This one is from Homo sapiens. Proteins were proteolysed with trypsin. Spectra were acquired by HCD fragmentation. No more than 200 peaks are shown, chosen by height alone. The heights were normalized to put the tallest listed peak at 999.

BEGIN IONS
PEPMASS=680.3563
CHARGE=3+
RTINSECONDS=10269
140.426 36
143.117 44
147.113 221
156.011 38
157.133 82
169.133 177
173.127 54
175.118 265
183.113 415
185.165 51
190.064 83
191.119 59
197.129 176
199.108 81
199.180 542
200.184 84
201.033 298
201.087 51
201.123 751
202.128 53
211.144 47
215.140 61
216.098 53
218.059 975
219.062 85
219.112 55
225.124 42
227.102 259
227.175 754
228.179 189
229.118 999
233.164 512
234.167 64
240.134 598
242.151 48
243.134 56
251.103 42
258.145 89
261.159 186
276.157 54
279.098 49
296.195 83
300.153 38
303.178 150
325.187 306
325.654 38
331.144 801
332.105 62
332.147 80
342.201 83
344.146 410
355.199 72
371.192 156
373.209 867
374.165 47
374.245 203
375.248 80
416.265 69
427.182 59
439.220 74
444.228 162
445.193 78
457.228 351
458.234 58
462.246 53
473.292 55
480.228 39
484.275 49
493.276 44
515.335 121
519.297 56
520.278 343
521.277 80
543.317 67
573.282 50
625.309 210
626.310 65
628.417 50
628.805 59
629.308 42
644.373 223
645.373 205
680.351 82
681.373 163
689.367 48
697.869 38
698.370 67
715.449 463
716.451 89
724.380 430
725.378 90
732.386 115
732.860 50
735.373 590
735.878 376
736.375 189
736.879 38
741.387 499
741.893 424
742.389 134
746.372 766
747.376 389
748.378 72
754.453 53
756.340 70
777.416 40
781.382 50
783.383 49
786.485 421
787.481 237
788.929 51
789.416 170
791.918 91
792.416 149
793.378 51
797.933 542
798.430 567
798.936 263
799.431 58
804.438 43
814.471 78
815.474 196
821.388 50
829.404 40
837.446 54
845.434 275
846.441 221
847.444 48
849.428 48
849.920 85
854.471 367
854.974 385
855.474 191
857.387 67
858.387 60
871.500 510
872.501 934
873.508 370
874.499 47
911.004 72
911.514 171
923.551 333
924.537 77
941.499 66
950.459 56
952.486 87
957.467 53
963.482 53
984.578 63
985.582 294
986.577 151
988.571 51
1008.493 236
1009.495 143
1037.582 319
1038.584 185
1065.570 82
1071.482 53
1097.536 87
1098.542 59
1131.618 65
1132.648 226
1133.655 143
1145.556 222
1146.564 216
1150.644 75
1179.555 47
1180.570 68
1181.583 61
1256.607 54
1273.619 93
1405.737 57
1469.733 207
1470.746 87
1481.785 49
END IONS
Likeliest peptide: GC[+57.0215]LILSDELNHASLVLGAR with an M+1 precursor (0.90)
Mods: carbamidomethylation on C2 | Molecular formula: C87H148N26O28S | Explained intensity: 31% | Backbone bonds with an ion: 14 of 18 | Source protein: Serine palmitoyltransferase 2 (SPTLC2, O15270) | Protein's organism: Homo sapiens
Fragment ions: 175.118 = y1 | 303.178 = y3 | 416.265 = y4 | 515.335 = y5 | 628.417 = y6 | 715.449 = y7 | 786.485 = y8 | 923.551 = y9 | 1037.582 = y10 | 519.297 = y10++ | 697.869 = y13++ | 1481.785 = y14 | 741.387 = y14++ | 797.933 = y15++ | 854.471 = y16++ | 911.004 = y17++ | 218.059 = b2 | 331.144 = b3 | 444.228 = b4 | 1132.648 = y11-H2O | 689.367 = y13-NH3++ | 732.386 = y14-H2O++ | 788.929 = y15-H2O++ | 789.416 = y15-NH3++ | 1097.536 = b10-H2O | 190.064 = a2 | 242.151 = internal LGA | 445.193 = internal LSDE | 219.062 = b2 M+1 | 332.147 = b3 M+1 | 698.370 = y13++ M+1 | 716.451 = y7 M+1 | 741.893 = y14++ M+1 | 742.389 = y14++ M+2 | 787.481 = y8 M+1 | 798.430 = y15++ M+1 | 798.936 = y15++ M+2 | 799.431 = y15++ M+3 | 854.974 = y16++ M+1 | 855.474 = y16++ M+2 | 1038.584 = y10 M+1 | 1098.542 = b10-H2O M+1 | 1133.655 = y11-H2O M+1